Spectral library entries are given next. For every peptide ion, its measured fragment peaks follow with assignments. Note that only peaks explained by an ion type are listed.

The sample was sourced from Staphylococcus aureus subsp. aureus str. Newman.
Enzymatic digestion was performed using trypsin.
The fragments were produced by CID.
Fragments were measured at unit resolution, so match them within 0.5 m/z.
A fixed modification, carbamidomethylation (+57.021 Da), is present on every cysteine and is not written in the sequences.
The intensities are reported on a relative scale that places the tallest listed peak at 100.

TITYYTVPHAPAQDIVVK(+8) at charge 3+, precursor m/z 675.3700
(592.00,7) y11^2
(604.13,7) y16^3
(641.49,8) y12^2
(649.34,3) b12-18^2
(691.89,4) y13^2
(773.47,13) y14^2
(855.34,17) y15^2
(877.66,4) y8
(878.59,1) y8 isotope
(905.75,100) y16^2
ID confidence: confident, 99%

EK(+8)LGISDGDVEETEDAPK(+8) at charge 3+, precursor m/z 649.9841
(252.22,13) y2
(438.37,20) y4
(511.93,16) b10^2
(531.50,23) b5-18
(567.38,47) y5
(576.46,32) b11^2
(640.69,88) b12^2
(668.42,67) y6
(700.39,19) y13^2
(779.48,22) y7-18
(797.48,100) y7
(804.48,14) b15-18^2
(813.59,18) b15^2
(841.88,14) y16^2
(849.05,14) b16^2
(908.54,20) y8-18
(923.56,35) b9
(926.53,88) y8
(1022.74,22) b10
(1151.70,14) b11
ID confidence: confident, 99%

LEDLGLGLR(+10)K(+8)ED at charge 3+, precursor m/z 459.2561
(215.13,8) a2
(243.06,8) b2
(358.18,2) b3
(509.88,9) y9^2
(567.40,100) y10^2
(622.81,4) y11-18^2
(631.96,30) y11^2
ID confidence: confident, 99%

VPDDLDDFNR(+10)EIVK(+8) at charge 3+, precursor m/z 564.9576
(462.33,7) y7^2
(519.87,6) y8^2
(532.04,100) y13^3
(633.80,2) y10^2
(691.54,5) y11^2
(720.46,3) b12^2
(749.02,29) y12^2
(770.26,3) b7
(797.57,52) y13^2
ID confidence: confident, 99%

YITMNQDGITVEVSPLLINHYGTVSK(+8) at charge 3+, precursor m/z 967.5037
(675.80,9) y12^2
(719.13,12) y13^2
(734.43,8) b6-17
(768.83,9) y14^2
(781.62,6) y7-18
(833.21,30) y15^2
(849.51,5) b7-17
(866.40,7) b7
(875.77,51) y24^3
(882.72,21) y16^2
(913.44,10) y8 or y25^3
(933.26,92) y17^2
(989.86,6) y18^2
(1018.13,31) y19^2
(1075.90,63) y20^2
(1139.96,26) y21^2 or y10
(1196.93,78) y22^2
(1262.54,33) y23^2
(1313.06,100) y24^2
(1349.99,16) y12
(1350.88,8) y12 isotope
ID confidence: confident, 99%